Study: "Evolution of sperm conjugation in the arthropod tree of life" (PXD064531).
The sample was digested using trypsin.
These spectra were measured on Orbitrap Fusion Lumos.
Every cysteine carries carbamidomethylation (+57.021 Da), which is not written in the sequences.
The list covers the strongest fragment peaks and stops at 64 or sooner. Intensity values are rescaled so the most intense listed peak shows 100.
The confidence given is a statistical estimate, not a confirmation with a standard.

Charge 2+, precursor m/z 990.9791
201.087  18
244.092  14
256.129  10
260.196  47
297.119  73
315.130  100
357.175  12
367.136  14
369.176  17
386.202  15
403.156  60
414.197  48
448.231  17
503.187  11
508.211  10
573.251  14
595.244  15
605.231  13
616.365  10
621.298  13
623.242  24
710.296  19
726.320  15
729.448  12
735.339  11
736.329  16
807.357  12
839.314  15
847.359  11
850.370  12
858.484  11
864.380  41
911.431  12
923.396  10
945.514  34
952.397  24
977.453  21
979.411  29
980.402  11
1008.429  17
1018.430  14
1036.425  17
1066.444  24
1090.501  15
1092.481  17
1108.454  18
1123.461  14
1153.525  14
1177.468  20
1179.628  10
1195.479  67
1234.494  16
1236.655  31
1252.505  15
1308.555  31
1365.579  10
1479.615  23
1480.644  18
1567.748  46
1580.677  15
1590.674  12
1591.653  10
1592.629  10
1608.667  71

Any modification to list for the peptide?
Yes, namely acetylation on the N-terminus.

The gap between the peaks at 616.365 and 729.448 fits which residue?
Gap of 113.083 observed, consistent with residue mass 113.084 for leucine or isoleucine (L/I).

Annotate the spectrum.
260.196 (y2 +IK) | 616.365 (y5 +NEI) | 729.448 (y6 +L) | 858.484 (y7 +E) | 945.514 (y8 +S) | 1179.628 (y10 +PH) | 1236.655 (y11 +G) | 1567.748 (y14 +SED) | 201.087 (b2 +[Acetyl]-AS) | 315.130 (b3 +N) | 414.197 (b4 +V) | 1036.425 (b10) | 1123.461 (b11 +S) | 1252.505 (b12 +E) | 1365.579 (b13 +L) | 1479.615 (b14 +N) | 1608.667 (b15 +E) | 297.119 (b3-18) | 1018.430 (b10-18) | 1234.494 (b12-18) | 1590.674 (b15-18) | 1591.653 (b15-17) | 386.202 (a4) | 1008.429 (a10) | 1580.677 (a15) | 244.092 (int NE) | 357.175 (int ELN)

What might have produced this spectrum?
[Acetyl]-ASNVSEDGPHSELNEIIK, 99%

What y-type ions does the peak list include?
y2, y5, y6, y7, y8, y10, y11 and y14.

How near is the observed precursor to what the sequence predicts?
m/z (calc) = 990.9791; error = 0.0 ppm.